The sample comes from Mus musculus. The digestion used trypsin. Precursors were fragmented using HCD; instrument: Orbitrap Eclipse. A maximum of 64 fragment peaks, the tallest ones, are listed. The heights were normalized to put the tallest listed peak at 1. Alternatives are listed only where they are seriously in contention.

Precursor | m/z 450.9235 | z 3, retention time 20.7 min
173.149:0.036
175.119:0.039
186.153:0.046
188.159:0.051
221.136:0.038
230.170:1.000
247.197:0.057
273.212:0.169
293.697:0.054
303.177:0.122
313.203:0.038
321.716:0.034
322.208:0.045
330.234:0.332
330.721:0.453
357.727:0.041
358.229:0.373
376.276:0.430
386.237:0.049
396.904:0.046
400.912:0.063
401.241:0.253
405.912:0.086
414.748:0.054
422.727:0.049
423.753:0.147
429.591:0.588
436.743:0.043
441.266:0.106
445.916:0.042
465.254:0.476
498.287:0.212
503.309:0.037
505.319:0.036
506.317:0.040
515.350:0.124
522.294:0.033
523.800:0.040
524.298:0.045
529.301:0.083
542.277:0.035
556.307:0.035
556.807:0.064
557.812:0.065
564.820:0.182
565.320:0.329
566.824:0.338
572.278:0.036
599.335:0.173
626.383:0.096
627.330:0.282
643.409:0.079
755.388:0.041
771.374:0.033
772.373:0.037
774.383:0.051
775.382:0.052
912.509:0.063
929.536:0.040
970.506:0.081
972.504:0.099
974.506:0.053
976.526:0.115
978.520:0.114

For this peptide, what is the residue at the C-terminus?
Lysine, symbol K.

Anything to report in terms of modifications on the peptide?
Yes, it is modified: a TMT 6/10/11-plex tag on the N-terminus, oxidation on M2 and a TMT 6/10/11-plex tag on K7.

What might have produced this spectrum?
[TMT6plex]-QM[Oxidation]GEQRK[TMT6plex] (0.99)

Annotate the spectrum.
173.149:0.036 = n/a
175.119:0.039 = n/a
186.153:0.046 = n/a
188.159:0.051 = n/a
221.136:0.038 = n/a
230.170:1.000 = cleaved tag
247.197:0.057 = n/a
273.212:0.169 = n/a
293.697:0.054 = n/a
303.177:0.122 = n/a
313.203:0.038 = n/a
321.716:0.034 = n/a
322.208:0.045 = y(3)-NH3^2
330.234:0.332 = a(1)
330.721:0.453 = y(3)^2
357.727:0.041 = n/a
358.229:0.373 = b(1)
376.276:0.430 = y(1)
386.237:0.049 = y(4)-H2O^2
396.904:0.046 = n/a
400.912:0.063 = n/a
401.241:0.253 = n/a
405.912:0.086 = n/a
414.748:0.054 = y(5)-H2O^2
422.727:0.049 = n/a
423.753:0.147 = y(5)^2
429.591:0.588 = parent-CH4SO^3
436.743:0.043 = n/a
441.266:0.106 = b(2)-CH4SO
445.916:0.042 = n/a
465.254:0.476 = n/a
498.287:0.212 = b(3)-CH4SO
503.309:0.037 = n/a
505.319:0.036 = n/a
506.317:0.040 = n/a
515.350:0.124 = y(2)-NH3
522.294:0.033 = n/a
523.800:0.040 = n/a
524.298:0.045 = n/a
529.301:0.083 = n/a
542.277:0.035 = n/a
556.307:0.035 = n/a
556.807:0.064 = n/a
557.812:0.065 = n/a
564.820:0.182 = n/a
565.320:0.329 = n/a
566.824:0.338 = n/a
572.278:0.036 = n/a
599.335:0.173 = n/a
626.383:0.096 = n/a
627.330:0.282 = b(4)-CH4SO
643.409:0.079 = y(3)-NH3
755.388:0.041 = b(5)-CH4SO
771.374:0.033 = n/a
772.373:0.037 = n/a
774.383:0.051 = n/a
775.382:0.052 = n/a
912.509:0.063 = n/a
929.536:0.040 = y(6)-CH4SO
970.506:0.081 = n/a
972.504:0.099 = n/a
974.506:0.053 = n/a
976.526:0.115 = y(6)-NH3
978.520:0.114 = n/a

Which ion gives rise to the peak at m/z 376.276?
You are looking at y(1) at m/z 376.276, which corresponds to the last residue (K), charge 1+.

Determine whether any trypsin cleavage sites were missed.
1 altogether: after R6.

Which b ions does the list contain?
b1.